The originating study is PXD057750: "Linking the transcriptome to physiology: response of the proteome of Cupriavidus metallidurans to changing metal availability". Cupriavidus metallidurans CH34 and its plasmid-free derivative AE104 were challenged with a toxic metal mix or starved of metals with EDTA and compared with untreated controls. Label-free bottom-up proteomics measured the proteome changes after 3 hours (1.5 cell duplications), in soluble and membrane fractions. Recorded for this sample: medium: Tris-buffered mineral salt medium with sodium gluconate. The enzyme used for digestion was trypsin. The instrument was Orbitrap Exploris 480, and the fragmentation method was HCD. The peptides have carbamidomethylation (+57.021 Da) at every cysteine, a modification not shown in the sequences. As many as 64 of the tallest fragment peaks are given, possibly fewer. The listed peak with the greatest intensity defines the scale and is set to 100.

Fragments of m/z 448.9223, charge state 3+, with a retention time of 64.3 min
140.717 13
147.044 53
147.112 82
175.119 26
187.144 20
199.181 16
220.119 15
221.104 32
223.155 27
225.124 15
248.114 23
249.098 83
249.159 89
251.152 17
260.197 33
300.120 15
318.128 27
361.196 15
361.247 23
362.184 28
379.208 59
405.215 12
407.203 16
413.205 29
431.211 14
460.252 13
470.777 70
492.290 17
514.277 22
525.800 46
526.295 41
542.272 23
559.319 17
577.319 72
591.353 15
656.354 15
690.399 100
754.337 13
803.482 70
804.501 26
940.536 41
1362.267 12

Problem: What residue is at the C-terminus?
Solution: Lysine, symbol K.

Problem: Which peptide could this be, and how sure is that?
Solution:
1) YLQHIISETIK, probability 0.99

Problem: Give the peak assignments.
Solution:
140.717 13 ?
147.044 53 ?
147.112 82 y1
175.119 26 ?
187.144 20 ?
199.181 16 ?
220.119 15 ?
221.104 32 ?
223.155 27 int(HI-CO)
225.124 15 ?
248.114 23 ?
249.098 83 ?
249.159 89 a2
251.152 17 int(HI)
260.197 33 y2
300.120 15 int(SET-H2O)
318.128 27 int(SET)
361.196 15 ?
361.247 23 y3
362.184 28 ?
379.208 59 int(LQH)
405.215 12 b3
407.203 16 ?
413.205 29 ?
431.211 14 int(ISET)
460.252 13 ?
470.777 70 y8 2+
492.290 17 int(LQHI)
514.277 22 a4
525.800 46 y9-H2O 2+
526.295 41 y9-NH3 2+
542.272 23 b4
559.319 17 y5-H2O
577.319 72 y5
591.353 15 y10 2+
656.354 15 ?
690.399 100 y6
754.337 13 ?
803.482 70 y7
804.501 26 ?
940.536 41 y8
1362.267 12 ?

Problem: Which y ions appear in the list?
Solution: y1, y2, y3, y5, y6, y7, y8 and y10.

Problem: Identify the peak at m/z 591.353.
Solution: The peak at m/z 591.353 is the ion y10 2+, which here means the last 10 residues (LQHIISETIK), charge 2+.